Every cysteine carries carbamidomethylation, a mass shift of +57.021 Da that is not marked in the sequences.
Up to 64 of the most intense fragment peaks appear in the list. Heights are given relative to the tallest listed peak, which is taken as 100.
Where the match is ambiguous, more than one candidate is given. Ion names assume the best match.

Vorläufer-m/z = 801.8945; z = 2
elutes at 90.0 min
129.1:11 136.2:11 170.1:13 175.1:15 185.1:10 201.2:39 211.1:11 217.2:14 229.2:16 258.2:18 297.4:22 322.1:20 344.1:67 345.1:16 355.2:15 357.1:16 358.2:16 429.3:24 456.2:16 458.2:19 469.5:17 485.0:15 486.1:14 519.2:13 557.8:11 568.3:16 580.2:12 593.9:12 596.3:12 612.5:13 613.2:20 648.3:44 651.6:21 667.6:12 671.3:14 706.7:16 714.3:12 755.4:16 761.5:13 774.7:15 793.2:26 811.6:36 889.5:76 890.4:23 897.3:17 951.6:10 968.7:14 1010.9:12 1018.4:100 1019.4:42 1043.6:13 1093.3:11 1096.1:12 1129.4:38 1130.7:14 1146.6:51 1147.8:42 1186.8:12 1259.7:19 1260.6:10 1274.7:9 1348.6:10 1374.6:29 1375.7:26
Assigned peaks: y1 = 175.1 | y2 = 322.1 | y4 = 648.3 | y7 = 889.5 | y8 = 1018.4 | y9 = 1146.6 | y10 = 1259.7 | y11 = 1374.6 | b2 = 229.2 | b3 = 344.1 | b6 = 714.3 | b2-H2O = 211.1 | b5-NH3 = 568.3 | a2 = 201.2 | Y immonium = 136.2 | y7 isotope = 890.4 | y8 isotope = 1019.4 | y9 isotope = 1147.8 | y10 isotope = 1260.6 | y11 isotope = 1375.7
Peptide matches: {"VEDLQEGAIYYFR": "99%"}
PTMs: none | Molecular formula: C74H107N17O23 | Calculated mass: 1601.7726 Da | Explained intensity: 49% | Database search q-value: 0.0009 | Taxon: Danio rerio | Neutral mass: 1601.774 Da

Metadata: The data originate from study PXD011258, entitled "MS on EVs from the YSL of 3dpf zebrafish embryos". Organism of origin: Danio rerio. Sample details: material: extracellular vesicles. Peptides were produced with trypsin as the protease. The spectra come from LTQ Orbitrap, and fragmentation was by HCD. Fragment tolerance: 0.5 m/z.